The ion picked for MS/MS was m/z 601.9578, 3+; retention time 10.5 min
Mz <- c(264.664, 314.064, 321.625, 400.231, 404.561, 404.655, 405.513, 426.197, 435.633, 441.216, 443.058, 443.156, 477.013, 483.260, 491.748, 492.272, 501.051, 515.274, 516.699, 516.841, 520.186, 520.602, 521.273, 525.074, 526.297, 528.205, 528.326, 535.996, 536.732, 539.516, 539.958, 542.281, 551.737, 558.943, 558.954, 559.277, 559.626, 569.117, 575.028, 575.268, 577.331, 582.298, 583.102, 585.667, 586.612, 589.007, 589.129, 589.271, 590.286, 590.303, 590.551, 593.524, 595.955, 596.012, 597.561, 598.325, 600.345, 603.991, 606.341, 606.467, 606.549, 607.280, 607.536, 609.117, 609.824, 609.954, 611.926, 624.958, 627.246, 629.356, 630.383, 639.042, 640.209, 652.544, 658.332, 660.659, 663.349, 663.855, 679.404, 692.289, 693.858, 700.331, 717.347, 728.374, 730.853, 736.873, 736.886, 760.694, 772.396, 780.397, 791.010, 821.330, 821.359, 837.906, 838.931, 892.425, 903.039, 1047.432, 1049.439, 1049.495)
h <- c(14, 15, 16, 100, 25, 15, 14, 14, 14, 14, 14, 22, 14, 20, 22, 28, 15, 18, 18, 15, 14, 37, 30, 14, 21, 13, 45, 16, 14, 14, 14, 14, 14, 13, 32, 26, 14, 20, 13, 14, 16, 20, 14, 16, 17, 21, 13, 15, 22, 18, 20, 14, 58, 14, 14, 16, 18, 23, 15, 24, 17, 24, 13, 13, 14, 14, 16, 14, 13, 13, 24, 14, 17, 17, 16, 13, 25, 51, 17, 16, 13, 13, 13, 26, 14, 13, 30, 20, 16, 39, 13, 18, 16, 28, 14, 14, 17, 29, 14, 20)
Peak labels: y3 at 400.231; y4 at 528.326; y4^2 at 264.664; y8^2 at 492.272; y11^2 at 663.349; y12^2 at 736.886; y13^2 at 780.397; y13^3 at 520.602; y14^2 at 837.906; y14^3 at 558.943; b7 at 821.330; b9 at 1047.432; y8-18^2 at 483.260; y12-17^2 at 728.374; parent-18^3 at 595.955; internal APEQ at 426.197; y14^3 iso1 at 559.277
Proposed sequence: [+42.0106]-SDSFDRAPEQTKPQR
Confidence in the match: 0.99
Competing matches: none found
PTMs: acetylation on the N-terminus | Matched intensity: 28% | Backbone bonds with an ion: 8 of 14 | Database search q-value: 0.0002 | Protein: Polyadenylate-binding protein-interacting protein 1 (Paip1, Q8VE62) | Position in protein: 2-16

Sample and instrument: In terms of species, the sample is from Mus musculus. The experiment did not involve protease digestion of the sample. The spectra were recorded on timsTOF HT.